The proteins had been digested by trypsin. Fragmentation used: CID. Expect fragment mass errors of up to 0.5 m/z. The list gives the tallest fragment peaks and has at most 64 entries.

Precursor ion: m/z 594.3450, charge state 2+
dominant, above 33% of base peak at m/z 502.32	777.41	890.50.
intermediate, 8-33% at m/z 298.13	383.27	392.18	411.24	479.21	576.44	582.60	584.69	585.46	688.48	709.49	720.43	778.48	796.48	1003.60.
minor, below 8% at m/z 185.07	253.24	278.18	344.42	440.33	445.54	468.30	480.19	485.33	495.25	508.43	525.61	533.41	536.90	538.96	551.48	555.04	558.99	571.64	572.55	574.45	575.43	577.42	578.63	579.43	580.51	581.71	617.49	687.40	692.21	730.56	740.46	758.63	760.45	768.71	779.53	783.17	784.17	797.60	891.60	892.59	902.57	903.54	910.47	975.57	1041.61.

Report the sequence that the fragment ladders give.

Neutral mass 1186.675 Da (precursor m/z 594.3450, 2+).

From the C-terminus, the y series, with water plus one proton (19.018) as its origin:
y2 278.18: +259.16 = a gap (could be C + R, or K/Q + M, in either order)
y3 392.18: +114.00 = N
y4 479.21: +87.03 = S
y6 720.43: +241.22 = a gap (could be K/Q + L/I, in either order)
y7 777.41: +56.98 = G
y8 890.50: +113.09 = L/I
y9 1003.60: +113.10 = L/I
Going from the last y ion to the whole peptide (MH+): 184.08 = a gap (could be A + L/I, or P + S, in either order)

b-ion ladder, read starting at the N-terminus, from a single proton (1.007):
b2 185.07: +184.06 = a gap (could be A + L/I, or P + S, in either order)
b3 298.13: +113.06 = L/I
b4 411.24: +113.11 = L/I
b5 468.30: +57.06 = G
b7 709.49: +241.19 = a gap (could be K/Q + L/I, in either order)
b8 796.48: +86.99 = S
b9 910.47: +113.99 = N
b10 1041.61: +131.14 = M
From the last b ion to the whole peptide (MH+, less water): 128.06 = K/Q

What the steps support is <184.06>LLG<241.19>SNM(K/Q); they leave the rest open. Leu and Ile weigh the same, so both are written L.

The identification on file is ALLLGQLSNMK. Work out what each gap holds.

The gap of 184.06 is AL, calculated 184.121.
The gap of 241.19 is QL, calculated 241.143.
Peptide mass: 1186.674 Da (calculated).

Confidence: 99%
Marked peaks: 185.07 is b(2)+, 278.18 is y(2)+, 298.13 is b(3)+, 383.27 is a(4)+, 392.18 is y(3)+, 411.24 is b(4)+, 440.33 is a(5)+, 468.30 is b(5)+, 479.21 is y(4)+, 480.19 is y(4)+ iso1, 502.32 is y(9)++, 579.43 is b(6)-NH3+, 709.49 is b(7)+, 720.43 is y(6)+, 777.41 is y(7)+, 796.48 is b(8)+, 797.60 is b(8)+ iso1, 890.50 is y(8)+, 891.60 is y(8)+ iso1, 910.47 is b(9)+, 1003.60 is y(9)+, 1041.61 is b(10)+